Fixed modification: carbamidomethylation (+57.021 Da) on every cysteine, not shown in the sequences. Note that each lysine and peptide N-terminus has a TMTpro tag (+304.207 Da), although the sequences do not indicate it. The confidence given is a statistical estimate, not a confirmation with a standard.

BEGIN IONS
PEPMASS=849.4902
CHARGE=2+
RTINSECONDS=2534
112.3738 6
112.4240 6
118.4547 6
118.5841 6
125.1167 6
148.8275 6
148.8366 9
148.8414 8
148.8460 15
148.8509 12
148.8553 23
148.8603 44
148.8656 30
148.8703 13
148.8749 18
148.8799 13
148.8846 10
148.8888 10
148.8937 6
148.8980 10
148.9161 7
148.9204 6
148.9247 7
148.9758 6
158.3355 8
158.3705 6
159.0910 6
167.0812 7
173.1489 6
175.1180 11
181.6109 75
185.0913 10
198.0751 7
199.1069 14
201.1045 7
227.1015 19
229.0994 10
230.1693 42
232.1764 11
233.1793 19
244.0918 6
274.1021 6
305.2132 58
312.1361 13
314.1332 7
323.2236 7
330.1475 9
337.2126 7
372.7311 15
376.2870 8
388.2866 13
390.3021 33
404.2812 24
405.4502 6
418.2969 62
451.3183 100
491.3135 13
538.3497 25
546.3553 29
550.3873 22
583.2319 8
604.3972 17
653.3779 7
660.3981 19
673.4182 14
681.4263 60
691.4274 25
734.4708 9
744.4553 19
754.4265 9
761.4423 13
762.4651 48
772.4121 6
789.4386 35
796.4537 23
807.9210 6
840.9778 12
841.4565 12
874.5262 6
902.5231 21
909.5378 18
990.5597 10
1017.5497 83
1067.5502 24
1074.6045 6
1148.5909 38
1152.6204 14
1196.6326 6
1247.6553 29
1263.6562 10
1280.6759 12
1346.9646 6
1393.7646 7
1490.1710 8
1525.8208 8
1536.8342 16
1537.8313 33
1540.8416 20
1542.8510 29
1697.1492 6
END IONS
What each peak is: 451.3183 = y1, 550.3873 = y2, 681.4263 = y3, 796.4537 = y4, 909.5378 = y5, 1152.6204 = y7, 1280.6759 = y8, 418.2969 = b1, 546.3553 = b2, 660.3981 = b3, 789.4386 = b4, 902.5231 = b5, 1017.5497 = b6, 1148.5909 = b7, 1247.6553 = b8, 1263.6562 = y8-NH3, 772.4121 = b4-NH3, 390.3021 = a1, 761.4423 = a4, 874.5262 = a5, 840.9778 = p-NH3++, 305.2132 = cleaved tag
Peptide candidates:
  LQNELDMVK - 99%
Formula: C62[13C]14H130N14[15N]4O22S | Monoisotopic mass: 1696.9679 Da | Error: -1.2 ppm | Bond coverage: 8 of 8 | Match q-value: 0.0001 | Protein match: DNA ligase 3 (LIG3, P49916) | Residues: 741-749 | Observed mass: 1696.966 Da | Residues the ladder does not order: none

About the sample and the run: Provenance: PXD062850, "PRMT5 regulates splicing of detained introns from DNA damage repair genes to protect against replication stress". Sample species: Homo sapiens. Peptides were produced with trypsin as the protease. The fragmentation method was HCD, and the measurements were made on Orbitrap Eclipse.